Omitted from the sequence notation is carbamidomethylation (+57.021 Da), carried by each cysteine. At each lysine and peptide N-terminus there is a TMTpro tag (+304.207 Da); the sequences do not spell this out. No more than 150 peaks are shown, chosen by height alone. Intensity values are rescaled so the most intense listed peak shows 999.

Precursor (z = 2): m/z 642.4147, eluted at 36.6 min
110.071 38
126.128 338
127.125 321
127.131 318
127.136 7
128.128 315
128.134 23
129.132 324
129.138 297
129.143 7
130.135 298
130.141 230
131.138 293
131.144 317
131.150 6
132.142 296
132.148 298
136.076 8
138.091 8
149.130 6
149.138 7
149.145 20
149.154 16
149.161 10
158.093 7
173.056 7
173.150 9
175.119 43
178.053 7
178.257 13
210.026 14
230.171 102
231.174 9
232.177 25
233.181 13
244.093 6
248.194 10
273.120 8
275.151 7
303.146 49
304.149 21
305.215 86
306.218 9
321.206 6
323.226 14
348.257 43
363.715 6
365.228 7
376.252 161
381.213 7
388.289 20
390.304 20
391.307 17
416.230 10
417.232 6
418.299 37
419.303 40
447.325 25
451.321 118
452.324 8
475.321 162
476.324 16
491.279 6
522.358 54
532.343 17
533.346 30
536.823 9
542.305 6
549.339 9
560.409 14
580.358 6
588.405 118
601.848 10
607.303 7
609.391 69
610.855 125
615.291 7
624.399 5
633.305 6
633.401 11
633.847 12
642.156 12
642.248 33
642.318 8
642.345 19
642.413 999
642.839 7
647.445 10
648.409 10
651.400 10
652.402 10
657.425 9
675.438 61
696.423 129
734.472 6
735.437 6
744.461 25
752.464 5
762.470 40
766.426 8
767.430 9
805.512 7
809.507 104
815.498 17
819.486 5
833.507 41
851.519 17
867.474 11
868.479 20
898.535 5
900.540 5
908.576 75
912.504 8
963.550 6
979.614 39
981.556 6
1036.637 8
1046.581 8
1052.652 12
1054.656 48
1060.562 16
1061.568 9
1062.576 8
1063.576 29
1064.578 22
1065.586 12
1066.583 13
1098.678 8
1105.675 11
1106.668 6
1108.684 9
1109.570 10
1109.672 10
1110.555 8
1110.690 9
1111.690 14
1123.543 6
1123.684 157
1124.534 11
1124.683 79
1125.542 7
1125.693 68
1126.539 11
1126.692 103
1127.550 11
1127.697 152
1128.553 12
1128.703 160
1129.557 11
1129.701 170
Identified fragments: 451.321 [y1 +K], 522.358 [y2 +A], 609.391 [y3 +S], 696.423 [y4 +S], 809.507 [y5 +L], 908.576 [y6 +V], 376.252 [b1 +A], 475.321 [b2 +V], 588.405 [b3 +L], 675.438 [b4 +S], 762.470 [b5 +S], 833.507 [b6 +A], 657.425 [b4-H2O], 744.461 [b5-H2O], 815.498 [b6-H2O], 348.257 [a1], 447.325 [a2], 560.409 [a3], 647.445 [a4], 734.472 [a5], 805.512 [a6], 642.413 [precursor++], 305.215 [whole tag], 126.128 [reporter ion], 127.125 [reporter ion], 127.131 [reporter ion], 127.136 [reporter ion], 128.128 [reporter ion], 128.134 [reporter ion], 129.132 [reporter ion], 129.138 [reporter ion], 129.143 [reporter ion], 130.135 [reporter ion], 130.141 [reporter ion], 131.138 [reporter ion], 131.144 [reporter ion], 131.150 [reporter ion], 132.142 [reporter ion], 132.148 [reporter ion], 306.218 [whole tag 13C], 452.324 [y1 13C], 476.324 [b2 13C]
Possible peptides:
1) AVLSSAK, 99%
Calculated mass: 1282.8106 Da; Backbone bonds with an ion: 6 of 6; From protein: Translation factor Guf1, mitochondrial (Guf1, Q8C3X4); Position in protein: 418-424; Observed mass: 1282.815 Da; Residues whose order the peaks leave open: none

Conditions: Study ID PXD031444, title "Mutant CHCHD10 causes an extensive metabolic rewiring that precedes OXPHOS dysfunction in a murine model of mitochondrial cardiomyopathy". Source species: Mus musculus. Experimental condition: material: heart. Peptides were produced with trypsin as the protease. Measured on Orbitrap Fusion Lumos (HCD).